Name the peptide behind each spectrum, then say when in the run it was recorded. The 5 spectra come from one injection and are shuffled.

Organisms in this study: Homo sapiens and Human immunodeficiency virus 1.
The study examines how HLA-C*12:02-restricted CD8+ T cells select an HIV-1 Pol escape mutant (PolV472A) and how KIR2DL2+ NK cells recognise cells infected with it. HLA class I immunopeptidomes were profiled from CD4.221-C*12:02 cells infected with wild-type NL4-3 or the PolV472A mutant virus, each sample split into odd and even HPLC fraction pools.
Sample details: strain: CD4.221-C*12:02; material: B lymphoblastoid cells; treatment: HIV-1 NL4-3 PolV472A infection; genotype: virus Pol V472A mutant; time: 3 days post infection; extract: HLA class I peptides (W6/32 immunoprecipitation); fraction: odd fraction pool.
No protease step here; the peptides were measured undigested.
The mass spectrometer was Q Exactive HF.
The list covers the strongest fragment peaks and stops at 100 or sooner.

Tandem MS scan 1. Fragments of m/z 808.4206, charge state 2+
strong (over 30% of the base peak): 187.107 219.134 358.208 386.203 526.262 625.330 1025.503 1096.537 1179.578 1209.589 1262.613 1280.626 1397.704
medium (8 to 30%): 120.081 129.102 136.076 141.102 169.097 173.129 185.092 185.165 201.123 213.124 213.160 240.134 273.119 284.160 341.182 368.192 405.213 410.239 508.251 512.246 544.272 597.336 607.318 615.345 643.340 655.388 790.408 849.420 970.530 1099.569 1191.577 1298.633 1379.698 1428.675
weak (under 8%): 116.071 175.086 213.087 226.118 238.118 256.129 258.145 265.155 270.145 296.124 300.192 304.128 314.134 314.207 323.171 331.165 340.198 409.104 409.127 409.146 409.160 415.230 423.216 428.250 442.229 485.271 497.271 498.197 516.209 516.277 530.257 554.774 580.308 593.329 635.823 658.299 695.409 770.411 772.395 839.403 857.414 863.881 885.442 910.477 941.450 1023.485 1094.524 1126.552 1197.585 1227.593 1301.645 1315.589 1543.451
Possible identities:
  APATTFAHLDATTVLS, probability 99%
Fragment matches: 1280.626 = b13-H2O; 1096.537 = b11; 219.134 = y2; 1179.578 = b12-H2O; 1397.704 = b14; 1025.503 = b10; 1379.698 = b14-H2O; 240.134 = b3; 169.097 = b2; 201.123 = y2-H2O; 1298.633 = b13; 120.081 = imm F; 341.182 = b4; 141.102 = a2; 270.145 = internal-PAT; 323.171 = b4-H2O; 314.207 = internal-TVL; 910.477 = b9; 300.192 = y3-H2O; 442.229 = b5; 1197.585 = b12
Eluted at 63.2 min

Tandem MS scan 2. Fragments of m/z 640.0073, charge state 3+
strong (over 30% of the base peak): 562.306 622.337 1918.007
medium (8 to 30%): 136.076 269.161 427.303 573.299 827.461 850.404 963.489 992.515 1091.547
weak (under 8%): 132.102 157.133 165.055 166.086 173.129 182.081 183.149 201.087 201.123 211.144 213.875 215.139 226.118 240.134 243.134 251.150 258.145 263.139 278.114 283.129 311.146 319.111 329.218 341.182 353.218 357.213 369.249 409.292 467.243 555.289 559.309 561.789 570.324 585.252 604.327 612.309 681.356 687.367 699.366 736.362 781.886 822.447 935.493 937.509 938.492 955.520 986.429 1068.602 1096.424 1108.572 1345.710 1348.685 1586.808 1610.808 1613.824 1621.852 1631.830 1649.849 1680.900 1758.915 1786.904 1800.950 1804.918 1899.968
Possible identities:
  RTLSDYNIQKESTLHL, probability 99%
Fragment matches: 1918.007 = p; 850.404 = b7; 1091.547 = b9; 136.076 = imm Y; 573.299 = b5; 963.489 = b8; 269.161 = y2; 827.461 = y7; 1786.904 = b15; 736.362 = b6; 699.366 = y6; 1649.849 = b14; 938.492 = y8-NH3; 955.520 = y8; 935.493 = a8; 1631.830 = b14-H2O; 251.150 = y2-H2O; 570.324 = y5; 1068.602 = y9; 1621.852 = a14; 555.289 = b5-H2O; 1348.685 = b11; 1345.710 = y11; 1758.915 = a15; 132.102 = y1; 937.509 = y8-H2O; 681.356 = y6-H2O; 341.182 = y6-H2O^2
Eluted at 48.5 min

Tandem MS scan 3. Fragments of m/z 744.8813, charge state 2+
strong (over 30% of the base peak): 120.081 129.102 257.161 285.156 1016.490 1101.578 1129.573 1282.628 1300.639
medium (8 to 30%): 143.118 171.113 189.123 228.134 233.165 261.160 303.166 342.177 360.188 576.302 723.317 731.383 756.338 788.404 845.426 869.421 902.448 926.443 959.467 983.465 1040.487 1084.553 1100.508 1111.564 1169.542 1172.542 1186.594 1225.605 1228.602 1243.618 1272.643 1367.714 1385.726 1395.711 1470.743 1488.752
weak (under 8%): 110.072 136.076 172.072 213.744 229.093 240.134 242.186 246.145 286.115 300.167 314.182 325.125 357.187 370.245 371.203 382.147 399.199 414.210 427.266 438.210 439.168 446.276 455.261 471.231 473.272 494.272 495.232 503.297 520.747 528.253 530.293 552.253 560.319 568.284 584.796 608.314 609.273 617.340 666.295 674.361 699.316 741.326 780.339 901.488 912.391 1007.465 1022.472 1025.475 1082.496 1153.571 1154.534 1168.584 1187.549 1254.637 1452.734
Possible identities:
  FLKGGGGGGGGGGGLGGGLG, probability 99%
Fragment matches: 1300.639 = b18; 1129.573 = b15; 285.156 = y4-H2O; 1016.490 = b14; 1282.628 = b18-H2O; 1101.578 = a15; 120.081 = imm F; 233.165 = a2; 1228.602 = y18; 189.123 = y2; 1186.594 = b16; 360.188 = y5; 1243.618 = b17; 228.134 = y3-H2O; 1395.711 = b19-H2O; 959.467 = b13; 1225.605 = b17-H2O; 1272.643 = a18; 171.113 = y2-H2O; 1488.752 = p; 261.160 = b2; 845.426 = b11; 902.448 = b12; 788.404 = b10; 1100.508 = y17; 1111.564 = b15-H2O; 731.383 = b9; 303.166 = y4; 674.361 = b8; 473.272 = y6; 242.186 = internal-LK; 246.145 = y3; 560.319 = b6; 503.297 = b5; 617.340 = b7; 414.210 = b11-H2O^2; 530.293 = y7; 446.276 = b4; 229.093 = internal-GGGG; 1168.584 = b16-H2O; 471.231 = b13-H2O^2; 172.072 = internal-GGG; 300.167 = internal-KGGG; 584.796 = b16-H2O^2
Eluted at 45.9 min

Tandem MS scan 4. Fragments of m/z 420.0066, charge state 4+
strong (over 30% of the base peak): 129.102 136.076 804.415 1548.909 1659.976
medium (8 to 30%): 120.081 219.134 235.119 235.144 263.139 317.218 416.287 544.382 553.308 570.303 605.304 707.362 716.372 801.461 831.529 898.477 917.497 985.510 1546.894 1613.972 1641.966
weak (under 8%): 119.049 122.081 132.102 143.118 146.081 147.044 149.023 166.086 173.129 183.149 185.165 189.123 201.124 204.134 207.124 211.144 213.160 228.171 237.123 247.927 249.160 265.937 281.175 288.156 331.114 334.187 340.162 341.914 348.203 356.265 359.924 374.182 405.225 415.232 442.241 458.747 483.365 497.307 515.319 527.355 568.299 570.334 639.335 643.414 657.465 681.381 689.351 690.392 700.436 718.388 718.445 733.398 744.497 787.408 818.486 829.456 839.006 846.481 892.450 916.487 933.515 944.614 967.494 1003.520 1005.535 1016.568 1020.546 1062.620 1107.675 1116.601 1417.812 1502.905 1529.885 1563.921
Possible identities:
  KGRLDYLSSLKVKGL, probability 99%
Fragment matches: 136.076 = imm Y; 1548.909 = y14; 553.308 = b5-NH3; 716.372 = b6-NH3; 544.382 = y5; 416.287 = y4; 831.529 = y8; 317.218 = y3; 442.241 = internal-GRLD; 132.102 = y1; 1003.520 = b9-NH3; 415.232 = b7-NH3^2; 829.456 = b7-NH3; 846.481 = b7; 818.486 = a7; 527.355 = y5-NH3; 189.123 = y2; 839.006 = p^2; 657.465 = y6; 1107.675 = y10; 744.497 = y7; 458.747 = b8-NH3^2; 1020.546 = b9; 570.334 = b5; 288.156 = internal-LSS; 933.515 = b8; 356.265 = internal-KVK; 944.614 = y9; 1116.601 = b10-NH3; 916.487 = b8-NH3; 733.398 = b6
Eluted at 48.9 min

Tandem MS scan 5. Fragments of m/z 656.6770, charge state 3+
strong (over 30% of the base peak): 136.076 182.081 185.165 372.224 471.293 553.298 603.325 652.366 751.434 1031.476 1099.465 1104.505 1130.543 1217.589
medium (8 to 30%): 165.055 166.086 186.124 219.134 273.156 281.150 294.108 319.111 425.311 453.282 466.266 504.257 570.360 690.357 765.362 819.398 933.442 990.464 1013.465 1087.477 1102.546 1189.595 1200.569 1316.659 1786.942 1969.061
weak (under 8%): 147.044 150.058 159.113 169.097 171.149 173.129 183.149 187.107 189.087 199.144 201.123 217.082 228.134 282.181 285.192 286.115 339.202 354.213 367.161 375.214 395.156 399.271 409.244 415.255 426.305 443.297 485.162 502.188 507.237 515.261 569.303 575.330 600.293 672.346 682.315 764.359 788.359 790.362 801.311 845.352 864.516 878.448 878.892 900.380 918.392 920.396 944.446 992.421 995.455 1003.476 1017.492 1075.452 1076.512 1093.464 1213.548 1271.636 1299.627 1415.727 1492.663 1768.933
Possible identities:
  RAFEVSENGNLVVSGKVY, probability 99%
Fragment matches: 1217.589 = b11; 1104.505 = b10; 652.366 = y6; 182.081 = y1; 136.076 = imm Y; 603.325 = b5; 372.224 = internal-VSGK; 751.434 = y7; 553.298 = y5; 990.464 = b9; 186.124 = internal-GK; 819.398 = b7; 504.257 = b4; 273.156 = internal-SGK; 690.357 = b6; 1087.477 = b10-NH3; 1200.569 = b11-NH3; 466.266 = y4; 933.442 = b8; 281.150 = y2; 1189.595 = a11; 1316.659 = b12; 1786.942 = b17; 672.346 = b6-H2O; 1415.727 = b13; 409.244 = y3; 171.149 = internal-VV-CO; 375.214 = b3; 286.115 = internal-NGN; 228.134 = internal-NL; 187.107 = internal-VS; 575.330 = a5; 217.082 = internal-SE; 1299.627 = b12-NH3; 189.087 = internal-SE-CO; 1076.512 = a10; 285.192 = internal-GKV; 169.097 = internal-VS-H2O; 600.293 = b11-H2O^2; 864.516 = y8; 199.144 = internal-VV; 159.113 = internal-VS-CO; 1768.933 = b17-H2O
Eluted at 53.5 min